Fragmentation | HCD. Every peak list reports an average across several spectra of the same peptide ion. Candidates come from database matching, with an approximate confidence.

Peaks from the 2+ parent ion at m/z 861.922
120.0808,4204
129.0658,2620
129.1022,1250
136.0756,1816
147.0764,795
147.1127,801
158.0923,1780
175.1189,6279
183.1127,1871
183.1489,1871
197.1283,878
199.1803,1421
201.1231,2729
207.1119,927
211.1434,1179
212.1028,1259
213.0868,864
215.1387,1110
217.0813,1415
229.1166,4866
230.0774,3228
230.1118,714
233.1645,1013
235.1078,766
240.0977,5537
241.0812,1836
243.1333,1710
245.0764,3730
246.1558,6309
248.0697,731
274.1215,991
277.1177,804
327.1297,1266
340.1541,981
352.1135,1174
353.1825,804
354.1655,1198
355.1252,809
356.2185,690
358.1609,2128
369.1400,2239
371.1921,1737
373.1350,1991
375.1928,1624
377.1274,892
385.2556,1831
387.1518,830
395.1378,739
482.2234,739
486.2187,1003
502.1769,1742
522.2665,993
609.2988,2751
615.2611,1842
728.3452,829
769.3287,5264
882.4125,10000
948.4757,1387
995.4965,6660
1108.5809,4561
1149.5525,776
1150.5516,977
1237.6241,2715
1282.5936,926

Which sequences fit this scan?
LDEQELILC(cam)SFEAR - 99%

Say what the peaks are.
120.0808: imm(F), 158.0923: y1-NH3, 175.1189: y1, 201.1231: a2, 207.1119: int. SF-CO, 215.1387: int. EL-CO, 217.0813: int. DE-CO, 229.1166: b2, 235.1078: int. SF, 243.1333: int. EL, 245.0764: int. DE, 246.1558: y2, 248.0697: int. C(cam)S, 274.1215: int. LC(cam), 277.1177: int. FE, 340.1541: b3-H2O, 353.1825: int. QEL-H2O, 355.1252: int. DEQ-H2O, 356.2185: int. ELI, 358.1609: b3, 369.1400: int. EQE-H2O, 371.1921: int. QEL, 373.1350: int. DEQ, 377.1274: int. C(cam)SF-H2O, 387.1518: int. EQE, 395.1378: int. C(cam)SF, 486.2187: b4, 502.1769: int. DEQE, 522.2665: y4, 609.2988: y5, 615.2611: b5, 728.3452: b6, 769.3287: y6, 882.4125: y7, 995.4965: y8, 1108.5809: y9, 1237.6241: y10

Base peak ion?
The peak at m/z 882.4125 is assigned to y7, which represents the last 7 residues (LCSFEAR), charge 1+.

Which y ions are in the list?
y1, y2, y4, y5, y6, y7, y8, y9 and y10.

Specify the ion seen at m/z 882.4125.
It is y7 at m/z 882.4125: the last 7 residues (LCSFEAR), charge 1+.